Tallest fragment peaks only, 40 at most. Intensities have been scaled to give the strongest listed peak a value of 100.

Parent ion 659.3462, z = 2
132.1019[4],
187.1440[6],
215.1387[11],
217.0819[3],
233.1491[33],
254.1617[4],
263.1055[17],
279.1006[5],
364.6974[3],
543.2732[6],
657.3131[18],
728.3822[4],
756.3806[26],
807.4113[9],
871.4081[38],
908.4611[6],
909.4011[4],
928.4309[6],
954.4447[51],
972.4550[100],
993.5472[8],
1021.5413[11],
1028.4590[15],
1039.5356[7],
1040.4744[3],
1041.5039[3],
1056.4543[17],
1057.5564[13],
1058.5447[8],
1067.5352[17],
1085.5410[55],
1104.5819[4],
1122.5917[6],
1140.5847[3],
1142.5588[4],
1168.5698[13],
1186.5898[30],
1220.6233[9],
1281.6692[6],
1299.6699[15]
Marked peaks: 132.1019 -> y1 +L, 233.1491 -> y2 +T, 254.1617 -> b2 +RP, 657.3131 -> b5 +M(ox)QQ, 756.3806 -> b6 +V, 871.4081 -> b7 +D, 972.4550 -> b8 +T, 1085.5410 -> b9 +L, 543.2732 -> b9^2+, 1186.5898 -> b10 +T, 215.1387 -> y2-H2O, 807.4113 -> b7-CH4SO, 908.4611 -> b8-CH4SO, 954.4447 -> b8-H2O, 1021.5413 -> b9-CH4SO, 1067.5352 -> b9-H2O, 1122.5917 -> b10-CH4SO, 1168.5698 -> b10-H2O, 728.3822 -> a6, 217.0819 -> int. DT
Assignment: RPM(ox)QQVDTLTL
Certainty: high, 99%
PTMs: oxidation on M3; Elemental formula: C55H96N16O19S; Calculated mass: 1316.6758 Da; Share of listed intensity explained: 74%; Bond coverage: 7 of 10; From protein: F-box only protein 38 (FBXO38, Q6PIJ6); Protein positions: 1004-1014; Protein's organism: Homo sapiens; Order taken from the database: R1-P2, M3-Q5

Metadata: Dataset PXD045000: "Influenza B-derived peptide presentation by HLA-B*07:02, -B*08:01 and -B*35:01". Organism: Homo sapiens. Sample conditions: strain: C1R.B*07:02; material: B-lymphoblastoid cells; genotype: transfected with HLA-B*07:02; treatment: uninfected; extract: HLA class I peptides immunopurified with W6/32 antibody; fraction: pool 9. No enzymatic digestion preceded the measurement of these peptides. Instrument of acquisition: Q Exactive.